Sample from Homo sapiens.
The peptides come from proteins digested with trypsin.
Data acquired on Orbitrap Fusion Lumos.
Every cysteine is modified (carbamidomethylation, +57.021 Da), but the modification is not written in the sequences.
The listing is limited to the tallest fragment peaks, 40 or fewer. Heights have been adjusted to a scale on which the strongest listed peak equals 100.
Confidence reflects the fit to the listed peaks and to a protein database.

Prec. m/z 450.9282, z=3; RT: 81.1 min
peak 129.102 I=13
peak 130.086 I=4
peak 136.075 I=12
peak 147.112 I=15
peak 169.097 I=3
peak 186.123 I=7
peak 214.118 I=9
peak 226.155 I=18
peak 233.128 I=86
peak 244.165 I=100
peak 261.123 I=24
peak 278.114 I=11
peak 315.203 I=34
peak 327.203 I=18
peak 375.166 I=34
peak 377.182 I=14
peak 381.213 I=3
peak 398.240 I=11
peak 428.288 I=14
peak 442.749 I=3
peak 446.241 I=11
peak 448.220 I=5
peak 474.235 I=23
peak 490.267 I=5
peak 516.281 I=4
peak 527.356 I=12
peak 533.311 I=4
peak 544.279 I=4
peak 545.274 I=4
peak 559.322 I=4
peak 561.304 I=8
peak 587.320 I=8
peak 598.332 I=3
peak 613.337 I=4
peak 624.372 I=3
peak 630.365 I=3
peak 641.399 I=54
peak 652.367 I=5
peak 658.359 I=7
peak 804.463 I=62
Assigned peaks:
ion	m/z
y1-H2O	129.102
y1-NH3	130.086
y1	147.112
y2-H2O	226.155
y2	244.165
NVAL internal	398.240
y4	428.288
y5	527.356
b6	613.337
y6-NH3	624.372
y6	641.399
Assignment: NIANSLPNVALPK, very strong
Mods: none
Molecular formula: C60H103N17O18
Calculated monoisotopic mass: 1349.7667 Da
Precursor mass error: -2.9 ppm
Matched intensity: 37%
Protein: Calcium-dependent secretion activator 2 (CADPS2, Q86UW7)
Residues: 964-976
Species: Homo sapiens
Residues whose order the peaks leave open: N1-L6, A10-L11